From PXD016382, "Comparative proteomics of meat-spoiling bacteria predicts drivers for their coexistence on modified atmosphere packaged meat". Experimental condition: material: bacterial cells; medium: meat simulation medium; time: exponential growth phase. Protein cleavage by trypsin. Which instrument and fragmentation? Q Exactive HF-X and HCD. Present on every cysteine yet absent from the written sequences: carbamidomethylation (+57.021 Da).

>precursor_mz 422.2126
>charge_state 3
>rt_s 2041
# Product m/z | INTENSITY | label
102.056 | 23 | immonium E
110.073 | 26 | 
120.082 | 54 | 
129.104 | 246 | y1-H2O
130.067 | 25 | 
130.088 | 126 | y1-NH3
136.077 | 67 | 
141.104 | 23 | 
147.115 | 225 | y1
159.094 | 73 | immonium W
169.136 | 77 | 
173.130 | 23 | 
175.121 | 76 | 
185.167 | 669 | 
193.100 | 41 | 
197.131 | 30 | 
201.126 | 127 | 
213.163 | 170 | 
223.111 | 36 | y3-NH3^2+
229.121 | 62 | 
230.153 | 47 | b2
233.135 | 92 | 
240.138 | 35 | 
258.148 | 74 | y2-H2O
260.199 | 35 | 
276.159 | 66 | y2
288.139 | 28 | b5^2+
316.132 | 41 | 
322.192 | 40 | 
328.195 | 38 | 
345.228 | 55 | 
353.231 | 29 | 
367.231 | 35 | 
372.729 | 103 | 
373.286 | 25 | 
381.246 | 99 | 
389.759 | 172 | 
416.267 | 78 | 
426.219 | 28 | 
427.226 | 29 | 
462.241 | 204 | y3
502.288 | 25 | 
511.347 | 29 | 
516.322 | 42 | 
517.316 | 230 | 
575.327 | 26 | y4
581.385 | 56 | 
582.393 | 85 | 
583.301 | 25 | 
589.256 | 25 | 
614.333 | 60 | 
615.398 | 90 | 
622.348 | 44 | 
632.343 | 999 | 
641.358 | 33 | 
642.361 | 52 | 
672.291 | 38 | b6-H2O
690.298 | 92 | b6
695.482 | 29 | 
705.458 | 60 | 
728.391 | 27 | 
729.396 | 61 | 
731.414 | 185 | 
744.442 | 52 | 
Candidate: TKETDDIWEK
How sure: high, 99%
Chemical formula: C55H85N13O21
Precursor mass error: +14.0 ppm
Explained intensity: 22%
Bond coverage: 6 of 9
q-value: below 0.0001
Precursor neutral mass: 1263.616 Da
Probable co-eluting peptide: LVDTAGIR [z=2] - y1 175.121, b2 213.163, y3 345.228, y4 416.267, y5 517.316, y6 632.343, y7 731.414